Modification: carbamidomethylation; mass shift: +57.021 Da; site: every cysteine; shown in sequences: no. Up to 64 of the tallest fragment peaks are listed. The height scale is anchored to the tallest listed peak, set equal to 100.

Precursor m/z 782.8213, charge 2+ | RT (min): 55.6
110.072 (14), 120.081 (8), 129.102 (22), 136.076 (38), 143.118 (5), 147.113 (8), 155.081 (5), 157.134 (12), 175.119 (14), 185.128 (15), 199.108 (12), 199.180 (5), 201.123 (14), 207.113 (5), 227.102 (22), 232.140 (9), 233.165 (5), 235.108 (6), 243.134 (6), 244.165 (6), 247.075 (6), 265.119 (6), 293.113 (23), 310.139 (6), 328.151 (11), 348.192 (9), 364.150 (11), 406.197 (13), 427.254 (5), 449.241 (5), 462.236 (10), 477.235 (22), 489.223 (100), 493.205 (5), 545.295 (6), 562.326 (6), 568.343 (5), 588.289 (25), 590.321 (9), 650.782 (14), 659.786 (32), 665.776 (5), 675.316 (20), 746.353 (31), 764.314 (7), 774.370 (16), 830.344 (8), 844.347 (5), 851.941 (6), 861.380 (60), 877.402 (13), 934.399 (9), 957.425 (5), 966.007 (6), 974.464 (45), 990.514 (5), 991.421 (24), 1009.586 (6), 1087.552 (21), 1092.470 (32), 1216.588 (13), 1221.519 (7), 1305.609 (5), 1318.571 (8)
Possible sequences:
  MDPETGCWVPCGR [99%]
Chemical formula: C64H97N19O21S3
Residues whose order the peaks leave open: M1-D2, P10-C11
Annotation: 489.223 -> y4, 1092.470 -> y9, 659.786 -> y11++, 588.289 -> y5, 991.421 -> y8, 774.370 -> y6, 650.782 -> y11-H2O++, 175.119 -> y1, 328.151 -> internal PET, 232.140 -> y2, 934.399 -> y7, 1318.571 -> y11, 1221.519 -> y10, 247.075 -> b2, 310.139 -> internal PET-H2O

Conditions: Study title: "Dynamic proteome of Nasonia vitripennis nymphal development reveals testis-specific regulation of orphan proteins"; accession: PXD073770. Material from Nasonia vitripennis was analysed. Digestion: trypsin. Note that the instrument was Q Exactive HF.